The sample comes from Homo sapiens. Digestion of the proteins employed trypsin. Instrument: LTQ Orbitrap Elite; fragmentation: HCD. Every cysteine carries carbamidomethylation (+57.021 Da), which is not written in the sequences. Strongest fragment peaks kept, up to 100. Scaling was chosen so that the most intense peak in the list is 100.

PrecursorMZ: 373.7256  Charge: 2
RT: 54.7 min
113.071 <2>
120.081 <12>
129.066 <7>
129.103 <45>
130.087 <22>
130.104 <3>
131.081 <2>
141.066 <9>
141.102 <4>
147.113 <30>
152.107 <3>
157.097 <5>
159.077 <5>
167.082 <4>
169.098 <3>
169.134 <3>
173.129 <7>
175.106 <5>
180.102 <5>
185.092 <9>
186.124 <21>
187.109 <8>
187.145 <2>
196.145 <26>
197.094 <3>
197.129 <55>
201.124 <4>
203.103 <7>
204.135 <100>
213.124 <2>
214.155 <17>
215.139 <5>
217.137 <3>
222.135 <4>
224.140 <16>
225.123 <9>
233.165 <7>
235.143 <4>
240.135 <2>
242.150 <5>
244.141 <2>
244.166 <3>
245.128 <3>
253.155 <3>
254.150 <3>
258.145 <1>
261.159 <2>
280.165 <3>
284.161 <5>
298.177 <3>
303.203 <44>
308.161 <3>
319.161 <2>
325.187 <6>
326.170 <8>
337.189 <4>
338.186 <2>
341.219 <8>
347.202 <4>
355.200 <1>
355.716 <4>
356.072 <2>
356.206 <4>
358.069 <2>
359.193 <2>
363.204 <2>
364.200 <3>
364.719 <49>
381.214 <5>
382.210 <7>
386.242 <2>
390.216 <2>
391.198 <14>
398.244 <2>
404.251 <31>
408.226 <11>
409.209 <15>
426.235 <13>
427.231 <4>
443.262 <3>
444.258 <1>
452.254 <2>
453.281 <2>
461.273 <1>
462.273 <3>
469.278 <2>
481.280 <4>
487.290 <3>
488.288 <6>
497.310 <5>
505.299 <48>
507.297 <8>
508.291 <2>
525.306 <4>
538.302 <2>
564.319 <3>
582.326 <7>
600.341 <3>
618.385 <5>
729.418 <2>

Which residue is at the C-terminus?
Lysine, K.

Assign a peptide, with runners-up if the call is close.
QLTTVGK [near certain, 99%]

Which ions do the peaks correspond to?
204.135 y2, 197.129 int. LT-H2O, 364.719 prec-H2O++, 505.299 y5, 129.103 y1-H2O, 303.203 y3, 404.251 y4, 147.113 y1, 130.087 y1-NH3, 186.124 y2-H2O, 214.155 a2, 224.140 b2-H2O, 426.235 b4-H2O, 185.092 int. TT-H2O, 225.123 b2-NH3, 326.170 b3-NH3, 187.109 y2-NH3, 582.326 b6-H2O, 173.129 int. TV-CO, 203.103 int. TT, 325.187 b3-H2O, 618.385 y6, 157.097 int. VG, 215.139 int. LT, 242.150 b2, 201.124 int. TV, 525.306 b5-H2O, 600.341 b6, 253.155 y5++, 487.290 y5-H2O, 386.242 y4-H2O, 187.145 int. LT-CO, 240.135 int. TVG-H2O, 359.193 int. TTVG, 258.145 int. TVG

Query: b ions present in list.
b2 and b6.

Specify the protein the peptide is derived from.
Coatomer subunit alpha (COPA, P53621), residues 1015 to 1021; the same sequence is also encoded elsewhere (other genes: 1).

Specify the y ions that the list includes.
y1, y2, y3, y4, y5 and y6.